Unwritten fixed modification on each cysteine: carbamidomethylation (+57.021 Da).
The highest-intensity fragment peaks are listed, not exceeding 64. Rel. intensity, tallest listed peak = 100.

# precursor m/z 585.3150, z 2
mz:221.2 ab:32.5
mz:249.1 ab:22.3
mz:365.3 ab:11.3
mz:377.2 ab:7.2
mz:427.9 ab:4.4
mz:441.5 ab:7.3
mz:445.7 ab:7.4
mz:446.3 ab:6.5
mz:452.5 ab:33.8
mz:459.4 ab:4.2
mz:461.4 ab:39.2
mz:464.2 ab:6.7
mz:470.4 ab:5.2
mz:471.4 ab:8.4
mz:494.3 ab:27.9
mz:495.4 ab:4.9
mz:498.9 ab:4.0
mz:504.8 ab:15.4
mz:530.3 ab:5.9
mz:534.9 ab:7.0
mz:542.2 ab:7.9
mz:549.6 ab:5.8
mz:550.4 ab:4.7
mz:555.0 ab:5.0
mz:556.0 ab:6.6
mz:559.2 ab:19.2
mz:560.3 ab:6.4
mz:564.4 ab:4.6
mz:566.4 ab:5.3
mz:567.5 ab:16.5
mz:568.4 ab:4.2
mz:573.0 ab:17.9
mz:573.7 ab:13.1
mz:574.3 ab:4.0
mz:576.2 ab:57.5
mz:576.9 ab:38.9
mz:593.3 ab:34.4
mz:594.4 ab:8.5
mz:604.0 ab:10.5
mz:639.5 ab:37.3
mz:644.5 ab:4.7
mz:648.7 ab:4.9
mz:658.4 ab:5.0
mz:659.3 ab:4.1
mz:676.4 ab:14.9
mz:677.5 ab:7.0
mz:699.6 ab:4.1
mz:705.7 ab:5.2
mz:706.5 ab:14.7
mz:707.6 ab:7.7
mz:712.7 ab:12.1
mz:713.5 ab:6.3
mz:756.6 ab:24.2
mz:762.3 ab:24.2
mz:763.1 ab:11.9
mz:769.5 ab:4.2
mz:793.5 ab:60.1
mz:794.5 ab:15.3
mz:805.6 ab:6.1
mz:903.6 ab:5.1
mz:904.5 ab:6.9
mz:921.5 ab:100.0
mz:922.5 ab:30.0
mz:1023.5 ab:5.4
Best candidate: TFQSLVEFAK
ID confidence: 99%
Modified residues: none
Chemical formula: C55H84N12O16
Calculated monoisotopic mass: 1168.6128 Da
Explained intensity: 61%
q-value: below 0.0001
Residues the ladder does not order: F8-A9
Interpreted peaks: {"y3": 365.3, "y4": 494.3, "y5": 593.3, "y6": 706.5, "y7": 793.5, "y8": 921.5, "y8++": 461.4, "y9++": 534.9, "b2": 249.1, "b3": 377.2, "b4": 464.2, "b6": 676.4, "b7": 805.6, "b9": 1023.5, "y8-H2O": 903.6, "y8-NH3": 904.5, "y8-H2O++": 452.5, "b4-H2O": 446.3, "b6-H2O": 658.4, "a2": 221.2, "prec-H2O++": 576.2, "y4 M+1": 495.4, "y5 M+1": 594.4, "b6 M+1": 677.5, "y6 M+1": 707.6, "y7 M+1": 794.5, "y8 M+1": 922.5}

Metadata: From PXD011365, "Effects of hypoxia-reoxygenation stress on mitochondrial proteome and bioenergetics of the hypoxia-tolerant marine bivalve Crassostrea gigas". The biological material was derived from Magallana gigas. The sample: material: gill mitochondria; extract: phosphoprotein-enriched mitochondrial proteins. Digestion enzyme: trypsin. MS2 resolution: low (0.5 m/z tolerance).